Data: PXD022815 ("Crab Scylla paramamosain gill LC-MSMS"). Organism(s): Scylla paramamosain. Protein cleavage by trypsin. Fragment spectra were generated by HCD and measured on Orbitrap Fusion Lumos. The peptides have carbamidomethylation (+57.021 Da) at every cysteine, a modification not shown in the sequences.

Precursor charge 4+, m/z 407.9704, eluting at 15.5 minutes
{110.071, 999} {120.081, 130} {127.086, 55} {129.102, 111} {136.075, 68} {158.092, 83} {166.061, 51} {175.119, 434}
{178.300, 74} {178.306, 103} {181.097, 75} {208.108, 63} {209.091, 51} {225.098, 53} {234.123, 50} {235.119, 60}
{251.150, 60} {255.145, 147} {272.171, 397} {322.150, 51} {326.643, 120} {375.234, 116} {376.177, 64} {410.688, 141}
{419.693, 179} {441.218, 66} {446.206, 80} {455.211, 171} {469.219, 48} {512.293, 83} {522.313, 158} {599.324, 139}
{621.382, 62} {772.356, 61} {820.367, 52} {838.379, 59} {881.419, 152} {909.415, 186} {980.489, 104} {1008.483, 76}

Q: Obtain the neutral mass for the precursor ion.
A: The neutral mass is 1627.852 Da, from (m/z − 1.00728) × 4.

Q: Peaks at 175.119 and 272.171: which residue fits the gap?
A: The distance between the peaks is 97.052, which fits the residue mass of proline (P), 97.053.

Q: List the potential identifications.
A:
* HQDRDVSAVVIHPR, 99%

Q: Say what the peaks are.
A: 110.071 is imm. H | 158.092 is y1-NH3 | 175.119 is y1 | 235.119 is int HP | 251.150 is int IH | 255.145 is y2-NH3 | 272.171 is y2 | 326.643 is b5++ | 376.177 is b6++ | 410.688 is b7-H2O++ | 419.693 is b7++ | 446.206 is b8-H2O++ | 455.211 is b8++ | 522.313 is y4 | 621.382 is y5 | 820.367 is b7-H2O | 838.379 is b7 | 881.419 is a8 | 909.415 is b8 | 980.489 is a9 | 1008.483 is b9

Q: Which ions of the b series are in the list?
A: b5, b6, b7, b8 and b9.

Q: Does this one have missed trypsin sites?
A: Total missed: 1 (after R4).

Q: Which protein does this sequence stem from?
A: Serine proteinase-like protein (O3P69_010878, D6N3A2), residues 181 to 194; the same sequence is also encoded elsewhere (other genes: 1).

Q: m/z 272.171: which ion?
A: You are looking at y2 at m/z 272.171, which corresponds to the last 2 residues (PR), charge 1+.